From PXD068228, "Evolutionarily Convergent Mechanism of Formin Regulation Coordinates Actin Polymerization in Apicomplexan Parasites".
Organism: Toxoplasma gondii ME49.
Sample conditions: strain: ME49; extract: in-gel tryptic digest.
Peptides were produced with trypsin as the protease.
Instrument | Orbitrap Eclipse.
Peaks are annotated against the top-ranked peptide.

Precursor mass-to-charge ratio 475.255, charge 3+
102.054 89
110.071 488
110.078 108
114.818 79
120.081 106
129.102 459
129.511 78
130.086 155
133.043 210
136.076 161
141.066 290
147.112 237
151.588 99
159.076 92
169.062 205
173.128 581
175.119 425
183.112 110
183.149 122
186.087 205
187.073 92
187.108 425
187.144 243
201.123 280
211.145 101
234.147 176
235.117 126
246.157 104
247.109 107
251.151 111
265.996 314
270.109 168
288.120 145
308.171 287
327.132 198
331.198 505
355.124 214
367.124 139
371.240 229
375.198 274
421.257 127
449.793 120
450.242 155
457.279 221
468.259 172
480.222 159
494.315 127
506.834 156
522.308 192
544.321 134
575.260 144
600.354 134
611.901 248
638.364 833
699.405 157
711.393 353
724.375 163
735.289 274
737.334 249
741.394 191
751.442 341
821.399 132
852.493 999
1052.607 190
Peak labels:
- y1 +K, 147.112
- y2 +S, 234.147
- y3 +P, 331.198
- y4 +H, 468.259
- y6 +GI, 638.364
- y7 +I, 751.442
- y8 +T, 852.493
- y10 +TV, 1052.607
- b2 +AN, 186.087
- y1-H2O, 129.102
- y1-NH3, 130.086
- y4-H2O, 450.242
- b2-NH3, 169.062
- b4-NH3, 355.124
- GET-H2O internal, 270.109
- GET internal, 288.120
- GIH internal, 308.171
- IGIH internal, 421.257
- immonium E, 102.054
- immonium H, 110.071
Candidates: {"ANGETVTIGIHPSK": "very strong, 99%"}
Monoisotopic mass: 1422.7467 Da
Bond coverage: 9 of 13
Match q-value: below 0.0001
Source protein: Ribosomal protein RPL26 (RPL26, A0A125YI80)
Location: 89-102
Taxon: Toxoplasma gondii
Measured neutral mass: 1422.743 Da
Order not shown by the fragments: A1-N2, G3-E4, T5-V6, G9-I10